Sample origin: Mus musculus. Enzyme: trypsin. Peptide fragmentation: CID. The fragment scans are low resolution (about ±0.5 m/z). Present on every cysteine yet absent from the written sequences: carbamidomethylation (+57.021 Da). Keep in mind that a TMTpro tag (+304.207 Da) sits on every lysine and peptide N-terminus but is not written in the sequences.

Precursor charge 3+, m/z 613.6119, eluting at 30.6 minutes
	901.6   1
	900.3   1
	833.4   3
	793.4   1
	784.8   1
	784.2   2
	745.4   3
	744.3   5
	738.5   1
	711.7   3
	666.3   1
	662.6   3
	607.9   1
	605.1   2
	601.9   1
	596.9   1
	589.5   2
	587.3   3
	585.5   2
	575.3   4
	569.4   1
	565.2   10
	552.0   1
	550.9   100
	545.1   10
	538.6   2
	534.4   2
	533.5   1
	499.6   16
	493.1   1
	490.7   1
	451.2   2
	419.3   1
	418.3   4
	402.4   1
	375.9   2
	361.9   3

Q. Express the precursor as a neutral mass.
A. 1837.814 Da, the result of (m/z minus 1.00728) times 3.

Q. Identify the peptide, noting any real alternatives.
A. IPCS[+79.9663]PPHTMGSDR (99%)

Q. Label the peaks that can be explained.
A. 565.2 is y5, 499.6 is y9 2+, 418.3 is b1, 587.3 is b7 2+, 744.3 is b4-H3PO4, 784.2 is b12-H3PO4 2+, 419.3 is b1 13C

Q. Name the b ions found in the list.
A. b1 and b7.

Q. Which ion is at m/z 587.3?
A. The ion at m/z 587.3 is b7 2+, corresponding to the first 7 residues (IPCSPPH), charge 2+.

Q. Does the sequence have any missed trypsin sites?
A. Zero.

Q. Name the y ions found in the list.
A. y5 and y9.